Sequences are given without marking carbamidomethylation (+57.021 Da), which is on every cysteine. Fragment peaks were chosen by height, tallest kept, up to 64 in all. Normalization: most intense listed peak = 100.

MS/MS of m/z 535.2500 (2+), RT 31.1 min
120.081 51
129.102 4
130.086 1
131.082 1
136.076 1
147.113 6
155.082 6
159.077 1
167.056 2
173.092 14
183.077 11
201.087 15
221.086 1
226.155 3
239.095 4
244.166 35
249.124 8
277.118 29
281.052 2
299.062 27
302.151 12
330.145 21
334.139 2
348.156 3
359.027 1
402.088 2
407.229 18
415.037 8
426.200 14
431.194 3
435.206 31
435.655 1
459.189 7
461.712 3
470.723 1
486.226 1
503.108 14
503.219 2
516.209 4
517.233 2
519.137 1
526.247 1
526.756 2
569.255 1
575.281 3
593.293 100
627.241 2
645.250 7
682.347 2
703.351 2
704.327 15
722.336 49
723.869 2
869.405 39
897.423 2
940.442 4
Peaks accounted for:
immonium F	120.081
y1-H2O	129.102
y1-NH3	130.086
immonium Y	136.076
y1	147.113
a2	173.092
b2-H2O	183.077
b2	201.087
y2-H2O	226.155
y2	244.166
internal FE-CO	249.124
internal FE	277.118
b3-H2O	330.145
internal FEG	334.139
b3	348.156
y3	407.229
y7-H2O++	426.200
y7++	435.206
b4-H2O	459.189
y8++	470.723
b5-H2O	516.209
y5-H2O	575.281
y5	593.293
b6-H2O	645.250
y6-H2O	704.327
y6	722.336
y7	869.405
y8	940.442
Call: Q[Deamidated]AFEGEYPK
Conf.: 0.90
Also possible: none close
Modified residues: deamidation on Q1
Chemical formula: C49H68N10O17
Cleavages seen: 7 of 8
Source protein: Conserved oligomeric Golgi complex subunit 5 (COG5, Q9UP83)
Protein positions: 407-415

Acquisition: Sample organism: Homo sapiens. The proteins had been digested by trypsin. Spectra were acquired by HCD fragmentation.